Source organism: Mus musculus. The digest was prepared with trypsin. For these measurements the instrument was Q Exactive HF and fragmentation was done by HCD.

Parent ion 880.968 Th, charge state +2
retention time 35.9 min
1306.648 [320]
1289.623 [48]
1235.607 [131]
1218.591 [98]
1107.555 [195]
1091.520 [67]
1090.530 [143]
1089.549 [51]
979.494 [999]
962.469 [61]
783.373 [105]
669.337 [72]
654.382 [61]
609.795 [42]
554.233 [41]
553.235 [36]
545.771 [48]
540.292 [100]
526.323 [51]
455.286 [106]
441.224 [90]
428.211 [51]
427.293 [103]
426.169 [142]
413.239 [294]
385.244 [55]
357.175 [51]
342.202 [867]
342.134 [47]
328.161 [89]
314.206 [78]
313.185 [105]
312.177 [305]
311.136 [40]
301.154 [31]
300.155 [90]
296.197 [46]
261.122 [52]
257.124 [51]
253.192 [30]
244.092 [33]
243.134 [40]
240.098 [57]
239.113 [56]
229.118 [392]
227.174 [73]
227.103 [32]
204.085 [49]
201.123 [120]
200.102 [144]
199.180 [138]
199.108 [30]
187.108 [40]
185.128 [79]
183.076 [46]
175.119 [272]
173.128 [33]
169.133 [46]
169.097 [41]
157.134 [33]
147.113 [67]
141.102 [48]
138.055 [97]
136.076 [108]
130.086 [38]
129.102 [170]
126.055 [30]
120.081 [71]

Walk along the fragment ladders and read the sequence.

The precursor m/z of 880.968 at charge 2+ translates to a neutral mass of 1759.921 Da.

Start at 19.018 (water plus a proton) and follow the y series from the C-terminus:
y1 175.119: +156.101 = R
y2 312.177: +137.058 = H
y3 441.224: +129.047 = E
y4 540.292: +99.068 = V
y5 669.337: +129.045 = E
y6 783.373: +114.036 = N
y8 979.494: +196.121 = possibly P + V
y9 1107.555: +128.061 = Q
y10 1235.607: +128.052 = Q
y11 1306.648: +71.041 = A
Beyond the last y ion, up to the whole peptide (MH+): 454.28 = an unresolved gap

b series, N-terminal residue first, counted from a proton (1.007):
b2 229.118: +228.111 = possibly D + L/I, or E + V, or M + P
b3 342.202: +113.084 = L/I
b4 455.286: +113.084 = L/I
b5 526.323: +71.037 = A
b6 654.382: +128.059 = Q

Sequence with mass gaps: [228.111 Da]LLAQQ[196.121 Da]NEVEHR. L stands for leucine or isoleucine, which have the same mass.

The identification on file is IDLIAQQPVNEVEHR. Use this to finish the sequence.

The gap of 228.111 is ID, calculated 228.111.
The gap of 196.121 is PV, calculated 196.121.
The whole peptide comes to 1759.922 Da, against 1759.921 measured.

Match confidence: confident, 99%
Ions assigned:
* 175.119 = y1
* 312.177 = y2
* 441.224 = y3
* 540.292 = y4
* 669.337 = y5
* 783.373 = y6
* 979.494 = y8
* 1107.555 = y9
* 1235.607 = y10
* 1306.648 = y11
* 229.118 = b2
* 342.202 = b3
* 455.286 = b4
* 526.323 = b5
* 654.382 = b6
* 962.469 = y8-NH3
* 1089.549 = y9-H2O
* 1090.530 = y9-NH3
* 545.771 = y9-NH3++
* 1218.591 = y10-NH3
* 609.795 = y10-NH3++
* 1289.623 = y11-NH3
* 201.123 = a2
* 314.206 = a3
* 427.293 = a4
* 157.134 = internal-IA-CO
* 185.128 = internal-IA
* 199.180 = internal-LI-CO
* 200.102 = internal-AQ
* 227.174 = internal-LI
* 244.092 = internal-NE
* 257.124 = internal-QQ
* 313.185 = internal-IAQ
* 328.161 = internal-AQQ
* 413.239 = internal-DLIA